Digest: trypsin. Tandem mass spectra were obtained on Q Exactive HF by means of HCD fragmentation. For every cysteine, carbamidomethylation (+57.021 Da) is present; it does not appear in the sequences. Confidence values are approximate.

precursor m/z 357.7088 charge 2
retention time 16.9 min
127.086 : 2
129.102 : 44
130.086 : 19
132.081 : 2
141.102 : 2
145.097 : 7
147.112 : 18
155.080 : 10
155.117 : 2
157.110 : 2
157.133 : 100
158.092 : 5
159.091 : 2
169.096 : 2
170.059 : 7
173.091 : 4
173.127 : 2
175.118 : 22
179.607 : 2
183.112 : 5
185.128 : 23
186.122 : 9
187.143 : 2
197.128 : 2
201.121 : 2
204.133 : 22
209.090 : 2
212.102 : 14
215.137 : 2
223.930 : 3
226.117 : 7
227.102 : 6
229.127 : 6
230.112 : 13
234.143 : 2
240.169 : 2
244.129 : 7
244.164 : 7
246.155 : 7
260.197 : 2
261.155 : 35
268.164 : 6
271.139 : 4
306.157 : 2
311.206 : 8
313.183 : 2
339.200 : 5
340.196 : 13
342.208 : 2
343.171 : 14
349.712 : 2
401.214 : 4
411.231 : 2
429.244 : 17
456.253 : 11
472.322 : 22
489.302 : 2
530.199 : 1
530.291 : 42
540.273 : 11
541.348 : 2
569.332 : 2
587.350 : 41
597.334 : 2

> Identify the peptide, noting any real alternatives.
ALTAPGGK 99%

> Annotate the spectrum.
127.09 internal PG-CO
129.10 y1-H2O
130.09 y1-NH3
141.10 internal AP-CO
145.10 internal TA-CO
147.11 y1
155.08 internal PG
157.13 a2
169.10 internal AP
173.09 internal TA
179.61 y4++
185.13 b2
186.12 y2-H2O
187.14 internal LT-CO
197.13 internal LT-H2O
204.13 y2
212.10 internal PGG
215.14 internal LT
226.12 internal APG
244.13 y3-NH3
261.16 y3
268.16 b3-H2O
313.18 y7-H2O++
339.20 b4-H2O
340.20 y4-H2O
429.24 y5
530.29 y6

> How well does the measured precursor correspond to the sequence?
Theory gives m/z 357.7109; the error is then -5.8 ppm.